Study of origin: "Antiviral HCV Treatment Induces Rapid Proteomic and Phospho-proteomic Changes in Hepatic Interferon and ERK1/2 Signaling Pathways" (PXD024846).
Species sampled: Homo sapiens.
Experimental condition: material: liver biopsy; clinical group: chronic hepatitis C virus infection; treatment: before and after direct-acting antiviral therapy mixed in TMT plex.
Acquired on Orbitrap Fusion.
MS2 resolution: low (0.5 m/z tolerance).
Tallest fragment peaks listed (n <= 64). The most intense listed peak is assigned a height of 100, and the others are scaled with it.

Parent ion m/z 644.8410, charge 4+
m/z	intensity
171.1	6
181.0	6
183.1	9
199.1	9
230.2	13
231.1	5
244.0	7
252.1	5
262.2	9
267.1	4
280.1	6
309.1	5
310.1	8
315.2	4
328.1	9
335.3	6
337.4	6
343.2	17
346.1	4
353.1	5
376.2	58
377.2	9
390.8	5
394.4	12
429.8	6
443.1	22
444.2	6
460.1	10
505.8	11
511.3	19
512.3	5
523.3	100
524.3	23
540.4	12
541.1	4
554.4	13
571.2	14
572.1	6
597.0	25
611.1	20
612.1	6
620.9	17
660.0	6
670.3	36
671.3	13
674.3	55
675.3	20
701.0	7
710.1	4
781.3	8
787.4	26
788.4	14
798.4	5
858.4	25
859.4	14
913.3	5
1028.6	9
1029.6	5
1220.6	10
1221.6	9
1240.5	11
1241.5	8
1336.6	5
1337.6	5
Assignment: [TMT6plex]-LPAYLATS[Phospho]PIPTEDQFFK[TMT6plex] [0.85] / [TMT6plex]-LPAYLAT[Phospho]SPIPTEDQFFK[TMT6plex] [0.10]
Mods: a TMT 6/10/11-plex tag on the N-terminus, phosphorylation on S8 and a TMT 6/10/11-plex tag on K18 | Chemical formula: C113[13C]8H185N22[15N]2O35P | Theoretical neutral mass: 2575.3381 Da | Share of listed intensity explained: 62% | Source protein: Phosphatidate phosphatase LPIN2 (LPIN2, Q92539) | Observed mass: 2575.335 Da
Assignments for the first candidate: 262.2 (y2++), 315.2 (a1+), 343.2 (b1+), 376.2 (y1+), 377.2 (y1+ M+1), 394.4 (b5++), 511.3 (b3+), 512.3 (b3+ M+1), 523.3 (y2+), 524.3 (y2+ M+1), 660.0 (b10-H2O++), 670.3 (y3+), 671.3 (y3+ M+1), 674.3 (b4+), 675.3 (b4+ M+1), 781.3 (y4-NH3+), 787.4 (b5+), 788.4 (b5+ M+1), 798.4 (y4+), 858.4 (b6+), 859.4 (b6+ M+1), 913.3 (y5+), 1028.6 (b8-H3PO4+), 1029.6 (b8-H3PO4+ M+1), 1240.5 (y8+), 1241.5 (y8+ M+1), 1336.6 (b10+), 1337.6 (b10+ M+1)